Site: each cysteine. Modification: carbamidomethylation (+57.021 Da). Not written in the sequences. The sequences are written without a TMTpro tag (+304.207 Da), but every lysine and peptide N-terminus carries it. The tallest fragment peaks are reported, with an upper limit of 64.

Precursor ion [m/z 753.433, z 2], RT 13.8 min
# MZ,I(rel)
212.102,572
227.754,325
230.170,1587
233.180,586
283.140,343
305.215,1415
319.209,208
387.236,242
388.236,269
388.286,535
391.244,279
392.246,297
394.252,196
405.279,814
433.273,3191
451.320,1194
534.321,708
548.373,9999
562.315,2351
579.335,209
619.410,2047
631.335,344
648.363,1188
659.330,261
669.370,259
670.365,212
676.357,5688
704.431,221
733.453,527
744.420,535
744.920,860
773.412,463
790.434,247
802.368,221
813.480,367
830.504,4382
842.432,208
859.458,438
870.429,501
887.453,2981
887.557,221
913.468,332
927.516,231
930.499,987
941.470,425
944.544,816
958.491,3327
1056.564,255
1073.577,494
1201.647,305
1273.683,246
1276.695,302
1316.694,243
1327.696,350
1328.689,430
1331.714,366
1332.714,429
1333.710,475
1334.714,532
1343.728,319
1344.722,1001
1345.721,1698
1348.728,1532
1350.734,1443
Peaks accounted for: y1 +K at 451.320 | y2 +P at 548.373 | y3 +A at 619.410 | y4 +N at 733.453 | y5 +P at 830.504 | y6 +N at 944.544 | b1 +Q at 433.273 | b2 +E at 562.315 | b3 +N at 676.357 | b4 +P at 773.412 | b5 +N at 887.453 | b6 +A at 958.491 | y5-NH3 at 813.480 | y6-NH3 at 927.516 | y7-NH3 at 1056.564 | b3-NH3 at 659.330 | b5-NH3 at 870.429 | b6-NH3 at 941.470 | a1 at 405.279 | a2 at 534.321 | a3 at 648.363 | a5 at 859.458 | a6 at 930.499 | parent-H2O(2+) at 744.420 | parent-NH3(2+) at 744.920 | int. NP at 212.102 | int. PNA at 283.140 | cleaved tag at 305.215
Candidates, best first:
- QENPNAPK: 99%
PTMs: only the fixed ones
Calculated mass: 1504.8495 Da
Intensity explained: 73%
From protein: tRNA-specific adenosine deaminase 2 (ADAT2, Q7Z6V5)
Observed mass: 1504.851 Da
Stretches of unproven order: none

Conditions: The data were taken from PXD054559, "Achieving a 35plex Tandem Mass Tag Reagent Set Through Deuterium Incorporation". Biological source: Homo sapiens. Digested with trypsin. MS/MS fragmentation: HCD.